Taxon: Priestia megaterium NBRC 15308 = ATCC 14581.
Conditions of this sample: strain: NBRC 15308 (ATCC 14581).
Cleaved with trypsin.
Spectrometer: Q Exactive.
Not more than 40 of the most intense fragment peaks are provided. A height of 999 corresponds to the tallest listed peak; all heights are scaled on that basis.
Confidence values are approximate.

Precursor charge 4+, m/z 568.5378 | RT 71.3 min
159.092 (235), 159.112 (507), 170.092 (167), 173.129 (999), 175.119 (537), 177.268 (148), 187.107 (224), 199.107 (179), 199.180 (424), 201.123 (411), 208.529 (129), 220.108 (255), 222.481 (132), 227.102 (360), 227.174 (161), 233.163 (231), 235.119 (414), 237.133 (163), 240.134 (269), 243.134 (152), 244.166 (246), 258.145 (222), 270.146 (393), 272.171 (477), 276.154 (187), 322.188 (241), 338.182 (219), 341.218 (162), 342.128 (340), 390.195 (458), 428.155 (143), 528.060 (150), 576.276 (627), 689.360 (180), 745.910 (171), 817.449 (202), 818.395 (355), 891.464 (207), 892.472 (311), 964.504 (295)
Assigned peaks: 159.092 is imm W, 173.129 is a2, 201.123 is b2, 258.145 is y2-H2O, 276.154 is y2, 338.182 is internal TVH, 342.128 is internal PED, 390.195 is y3, 576.276 is y4, 689.360 is y5, 817.449 is y6, 964.504 is y7
Sequences that fit:
1) LSVTVHPEDEEAFKIWNEK (confidence 90%)
Formula: C103H155N25O33; Theoretical neutral mass: 2270.1219 Da; Precursor mass error: +0.1 ppm; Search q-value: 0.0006; Protein match: Alanine--tRNA ligase (alaS, A0A0B6ATM3); Position in protein: 125-143; Organism: Priestia megaterium; Observed mass: 2270.122 Da; Stretches of unproven order: L1-S2, V3-A12, E18-K19